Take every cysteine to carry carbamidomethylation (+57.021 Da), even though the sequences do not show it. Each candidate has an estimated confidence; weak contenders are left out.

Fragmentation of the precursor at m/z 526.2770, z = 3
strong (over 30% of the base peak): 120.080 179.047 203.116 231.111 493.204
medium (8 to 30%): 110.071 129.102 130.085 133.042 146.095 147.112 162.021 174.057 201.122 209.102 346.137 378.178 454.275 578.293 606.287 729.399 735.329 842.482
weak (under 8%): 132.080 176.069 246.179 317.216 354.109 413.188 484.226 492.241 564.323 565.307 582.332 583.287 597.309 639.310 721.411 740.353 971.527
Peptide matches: {"MVEQLKIEASLCR": "90%"}
PTMs: only the fixed ones
Precursor error: -1.3 ppm
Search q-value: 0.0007
Protein match: Guanine nucleotide-binding protein G(I)/G(S)/G(O) subunit gamma-3 (GNG3, P63215)
Species: Homo sapiens
Neutral mass: 1575.809 Da
Order not fixed by the main ion series: M1-K6, A9-S10, L11-R13
Annotation: 729.399 (b6); 842.482 (b7); 971.527 (b8); 565.307 (b10²⁺); 583.287 (b5-H2O); 133.042 (Imm-C(cam))

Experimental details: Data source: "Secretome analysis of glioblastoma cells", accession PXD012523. The analysed material came from Homo sapiens. Recorded for this sample: strain: LN308 glioblastoma cell line; material: conditioned medium (secretome); medium: serum-free DMEM; extract: ethanol-precipitated proteins, tryptic digest. Digestion: trypsin. The instrument used was Q Exactive.